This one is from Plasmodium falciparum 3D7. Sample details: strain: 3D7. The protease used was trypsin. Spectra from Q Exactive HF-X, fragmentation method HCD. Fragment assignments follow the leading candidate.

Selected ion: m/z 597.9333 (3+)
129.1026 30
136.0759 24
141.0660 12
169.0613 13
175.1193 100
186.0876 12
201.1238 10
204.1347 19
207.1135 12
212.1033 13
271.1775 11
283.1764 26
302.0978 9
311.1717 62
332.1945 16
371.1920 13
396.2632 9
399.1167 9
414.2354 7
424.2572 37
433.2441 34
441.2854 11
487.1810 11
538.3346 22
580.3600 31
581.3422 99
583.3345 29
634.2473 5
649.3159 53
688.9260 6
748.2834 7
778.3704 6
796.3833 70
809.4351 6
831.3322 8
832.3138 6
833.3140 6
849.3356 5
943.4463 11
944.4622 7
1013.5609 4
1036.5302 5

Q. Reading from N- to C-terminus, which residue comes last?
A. K, lysine.

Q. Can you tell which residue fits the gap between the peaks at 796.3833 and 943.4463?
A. The difference is 147.0630, which corresponds to phenylalanine (F), residue mass 147.0684.

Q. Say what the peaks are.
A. 129.10 is y1-H2O, 169.06 is b2-NH3, 186.09 is b2, 204.13 is y2, 302.10 is int. DDA, 332.19 is y4, 399.12 is b4-NH3, 433.24 is y5, 487.18 is b5, 634.25 is b6, 649.32 is y7, 748.28 is b7, 778.37 is y8-H2O, 796.38 is y8, 831.33 is b8-H2O, 832.31 is b8-NH3, 849.34 is b8, 943.45 is y9

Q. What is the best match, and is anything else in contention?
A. ANDDAFNTFFSETGAGK [0.99]

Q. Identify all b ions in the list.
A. b2, b5, b6, b7 and b8.

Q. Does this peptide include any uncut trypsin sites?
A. There are none.